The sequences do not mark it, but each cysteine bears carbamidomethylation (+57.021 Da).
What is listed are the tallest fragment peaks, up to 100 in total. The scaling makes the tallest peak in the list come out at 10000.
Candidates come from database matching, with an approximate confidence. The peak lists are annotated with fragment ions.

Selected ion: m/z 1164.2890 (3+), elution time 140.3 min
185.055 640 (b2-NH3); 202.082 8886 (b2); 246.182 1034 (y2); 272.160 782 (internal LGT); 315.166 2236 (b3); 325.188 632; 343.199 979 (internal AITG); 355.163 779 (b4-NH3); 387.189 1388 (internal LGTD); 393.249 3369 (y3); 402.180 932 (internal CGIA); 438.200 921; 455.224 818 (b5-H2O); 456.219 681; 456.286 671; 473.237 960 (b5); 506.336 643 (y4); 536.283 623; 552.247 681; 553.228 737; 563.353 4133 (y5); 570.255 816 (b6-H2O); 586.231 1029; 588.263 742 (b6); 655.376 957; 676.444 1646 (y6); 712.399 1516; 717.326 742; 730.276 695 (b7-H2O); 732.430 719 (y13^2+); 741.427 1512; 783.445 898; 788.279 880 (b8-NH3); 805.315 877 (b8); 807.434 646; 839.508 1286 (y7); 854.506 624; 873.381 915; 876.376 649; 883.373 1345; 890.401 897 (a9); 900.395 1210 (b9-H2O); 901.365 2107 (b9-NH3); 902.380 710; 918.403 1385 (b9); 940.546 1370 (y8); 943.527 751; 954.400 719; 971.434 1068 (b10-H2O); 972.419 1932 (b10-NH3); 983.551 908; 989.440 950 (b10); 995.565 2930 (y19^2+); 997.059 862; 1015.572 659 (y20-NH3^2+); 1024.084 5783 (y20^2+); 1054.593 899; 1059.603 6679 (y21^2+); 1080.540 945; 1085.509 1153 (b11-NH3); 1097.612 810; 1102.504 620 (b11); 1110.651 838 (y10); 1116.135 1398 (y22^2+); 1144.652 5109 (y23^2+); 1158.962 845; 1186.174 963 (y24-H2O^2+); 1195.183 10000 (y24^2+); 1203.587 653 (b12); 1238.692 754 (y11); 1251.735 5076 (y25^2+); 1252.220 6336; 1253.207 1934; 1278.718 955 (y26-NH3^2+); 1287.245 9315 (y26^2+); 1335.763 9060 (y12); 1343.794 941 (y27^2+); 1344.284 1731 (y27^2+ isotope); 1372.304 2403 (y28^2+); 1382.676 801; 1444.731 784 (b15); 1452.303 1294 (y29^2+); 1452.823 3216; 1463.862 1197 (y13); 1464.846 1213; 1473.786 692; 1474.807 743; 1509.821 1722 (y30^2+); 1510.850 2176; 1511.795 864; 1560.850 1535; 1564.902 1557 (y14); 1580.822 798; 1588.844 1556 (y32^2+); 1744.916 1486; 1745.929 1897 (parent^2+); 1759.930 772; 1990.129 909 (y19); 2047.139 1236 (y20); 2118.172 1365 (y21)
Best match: SNLGTDCGIAITGIAGPGGTLTKPQGLTYIGIFVK, probability 99%
Mods: only the fixed ones | Monoisotopic mass: 3489.8541 Da | Precursor error: -2.6 ppm | Matched intensity: 73% | Residues whose order the peaks leave open: S1-N2, G4-T5, P17-L21, G26-L27, V34-K35

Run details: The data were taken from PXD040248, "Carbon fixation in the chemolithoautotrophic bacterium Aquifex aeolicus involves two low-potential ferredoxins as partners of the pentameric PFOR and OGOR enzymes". The sample under study is from Aquifex aeolicus. Recorded for this sample: strain: VF5; material: cells; medium: SME mineral medium with thiosulfate under H2/CO2; time: late exponential phase; extract: total protein extract (5% SDS), S-Trap digestion. The protein sample was treated with trypsin for digestion. Instrument = Q Exactive; fragmentation = HCD.